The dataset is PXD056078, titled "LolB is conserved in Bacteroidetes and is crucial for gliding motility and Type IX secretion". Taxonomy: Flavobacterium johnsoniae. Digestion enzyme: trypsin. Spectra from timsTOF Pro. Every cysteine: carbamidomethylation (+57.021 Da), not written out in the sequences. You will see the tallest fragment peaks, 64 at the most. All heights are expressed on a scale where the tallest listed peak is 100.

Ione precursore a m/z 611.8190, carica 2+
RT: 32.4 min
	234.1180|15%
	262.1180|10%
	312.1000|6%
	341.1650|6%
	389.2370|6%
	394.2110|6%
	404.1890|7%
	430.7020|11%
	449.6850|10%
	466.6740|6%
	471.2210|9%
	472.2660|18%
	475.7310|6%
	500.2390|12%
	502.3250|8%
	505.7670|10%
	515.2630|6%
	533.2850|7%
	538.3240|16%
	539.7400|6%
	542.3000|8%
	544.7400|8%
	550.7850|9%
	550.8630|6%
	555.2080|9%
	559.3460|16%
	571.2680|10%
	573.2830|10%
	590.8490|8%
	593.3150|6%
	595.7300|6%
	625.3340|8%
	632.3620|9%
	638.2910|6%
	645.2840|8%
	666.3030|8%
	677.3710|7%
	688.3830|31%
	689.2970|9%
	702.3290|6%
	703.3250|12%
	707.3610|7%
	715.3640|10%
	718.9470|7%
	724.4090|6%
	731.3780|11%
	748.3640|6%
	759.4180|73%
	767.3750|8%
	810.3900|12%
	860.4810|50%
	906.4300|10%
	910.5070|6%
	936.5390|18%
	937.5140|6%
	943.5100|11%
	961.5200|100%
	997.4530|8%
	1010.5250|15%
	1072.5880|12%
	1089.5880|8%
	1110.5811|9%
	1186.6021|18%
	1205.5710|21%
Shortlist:
1. NFTTAEGIELK, probability 99%
Calculated mass: 1221.6241 Da; Intensity explained: 40%; Backbone bonds with an ion: 7 of 10; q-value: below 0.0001; Observed mass: 1221.623 Da; Residues whose order the peaks leave open: N1-F2, E9-K11
Annotation: 961.5200 (y9), 759.4180 (y7), 860.4810 (y8), 688.3830 (y6), 472.2660 (y9-H2O++), 559.3460 (y5), 943.5100 (y9-H2O), 262.1180 (b2), 502.3250 (y4), 389.2370 (y3)